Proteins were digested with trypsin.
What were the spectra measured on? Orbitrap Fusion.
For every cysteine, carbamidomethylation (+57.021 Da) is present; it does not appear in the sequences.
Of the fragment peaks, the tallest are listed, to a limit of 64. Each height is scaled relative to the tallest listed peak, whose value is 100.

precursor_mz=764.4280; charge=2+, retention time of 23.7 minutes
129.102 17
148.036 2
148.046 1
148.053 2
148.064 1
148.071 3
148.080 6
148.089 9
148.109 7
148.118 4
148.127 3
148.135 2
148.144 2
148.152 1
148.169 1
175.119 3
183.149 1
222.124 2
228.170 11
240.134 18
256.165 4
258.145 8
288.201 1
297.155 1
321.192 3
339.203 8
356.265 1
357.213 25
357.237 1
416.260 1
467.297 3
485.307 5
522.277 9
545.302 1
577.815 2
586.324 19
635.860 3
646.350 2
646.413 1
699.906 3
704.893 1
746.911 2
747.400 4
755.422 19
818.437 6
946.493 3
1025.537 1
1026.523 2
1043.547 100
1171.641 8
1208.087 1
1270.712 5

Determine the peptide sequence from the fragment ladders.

Taking the precursor at m/z 764.4280 with its charge of 2+, we get a neutral mass of 1526.841 Da.

y ions in order from the C-terminus, measured from water plus a proton (19.018):
y1 175.119: +156.101 = R
y2 288.201: +113.082 = L/I
y3 416.260: +128.059 = Q
y4 545.302: +129.042 = E
y5 646.350: +101.048 = T
y6 747.400: +101.050 = T
y7 818.437: +71.037 = A
y8 946.493: +128.056 = Q
y9 1043.547: +97.054 = P
y10 1171.641: +128.094 = K
y11 1270.712: +99.071 = V
How far from the last y ion to MH+? 257.14 = a mass that would fit E + K, or R + T

b ladder, starting at 1.007 for a proton, read from the N-terminus:
b2 258.145: +257.138 = a mass that would fit E + K, or R + T
b3 357.213: +99.068 = V
b4 485.307: +128.094 = K

Sequence with mass gaps: <gap 257.138>VKPQATTEQLR. Read L as L or I.

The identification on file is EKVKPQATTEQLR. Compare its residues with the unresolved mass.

Gap 257.138 -> EK (257.138)
Total: 1526.842 Da calculated, 1526.841 Da from the precursor.

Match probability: 99%
Explained peaks: 175.119 [y1], 228.170 [int(KV)], 240.134 [b2-H2O], 258.145 [b2], 288.201 [y2], 297.155 [int(PQA)], 339.203 [b3-H2O], 356.265 [int(KVK)], 357.213 [b3], 416.260 [y3], 467.297 [b4-H2O], 485.307 [b4], 522.277 [y9++], 545.302 [y4], 577.815 [y10-NH3++], 586.324 [y10++], 635.860 [y11++], 646.350 [y5], 699.906 [y12++], 747.400 [y6], 755.422 [precursor-H2O++], 818.437 [y7], 946.493 [y8], 1025.537 [y9-H2O], 1026.523 [y9-NH3], 1043.547 [y9], 1171.641 [y10], 1270.712 [y11]